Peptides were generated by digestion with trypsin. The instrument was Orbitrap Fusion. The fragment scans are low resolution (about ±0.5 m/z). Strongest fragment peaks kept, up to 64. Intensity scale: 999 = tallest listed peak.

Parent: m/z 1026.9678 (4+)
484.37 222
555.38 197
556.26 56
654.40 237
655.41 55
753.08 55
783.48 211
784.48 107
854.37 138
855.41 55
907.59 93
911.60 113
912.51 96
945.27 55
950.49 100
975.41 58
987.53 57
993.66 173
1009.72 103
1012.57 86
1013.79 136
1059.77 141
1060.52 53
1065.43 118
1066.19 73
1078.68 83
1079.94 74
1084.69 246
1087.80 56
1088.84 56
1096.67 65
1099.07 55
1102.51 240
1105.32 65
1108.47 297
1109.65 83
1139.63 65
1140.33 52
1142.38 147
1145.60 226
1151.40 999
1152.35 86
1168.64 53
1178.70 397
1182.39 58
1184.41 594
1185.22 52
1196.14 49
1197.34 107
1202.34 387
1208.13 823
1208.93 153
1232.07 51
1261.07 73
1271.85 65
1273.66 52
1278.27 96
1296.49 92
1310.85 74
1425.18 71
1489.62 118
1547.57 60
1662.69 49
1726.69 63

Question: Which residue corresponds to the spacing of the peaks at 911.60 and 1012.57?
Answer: That is a gap of 100.97, so it matches threonine (T) (residue mass 101.05).

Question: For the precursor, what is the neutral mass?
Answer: From (m/z − 1.00728) × 4 we get 4103.842 Da.

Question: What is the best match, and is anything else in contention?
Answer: [+42.0106]-ADKEDREPLEHAANEEGENTNAGAEEEDTGAEVAPIVR - very likely, 95%

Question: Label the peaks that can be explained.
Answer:
  484.37 y4
  555.38 y5
  654.40 y6
  783.48 y7
  854.37 y8
  911.60 y9
  1012.57 y10
  1096.67 b9
  753.08 b13(2+)
  1139.63 b20(2+)
  1232.07 b22(2+)
  1296.49 b24(2+)
  907.59 b25(3+)
  1425.18 b26(2+)
  950.49 b26(3+)
  1489.62 b27(2+)
  993.66 b27(3+)
  1065.43 b29(3+)
  1084.69 b30(3+)
  1108.47 b31(3+)
  1726.69 b32(2+)
  1151.40 b32(3+)
  1184.41 b33(3+)
  1208.13 b34(3+)
  1278.27 b36(3+)
  1079.94 b19-H2O(2+)
  556.26 y5 13C
  655.41 y6 13C
  784.48 y7 13C
  855.41 y8 13C

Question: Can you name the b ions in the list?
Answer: b9, b13, b20, b22, b24, b25, b26, b27, b29, b30, b31, b32, b33, b34 and b36.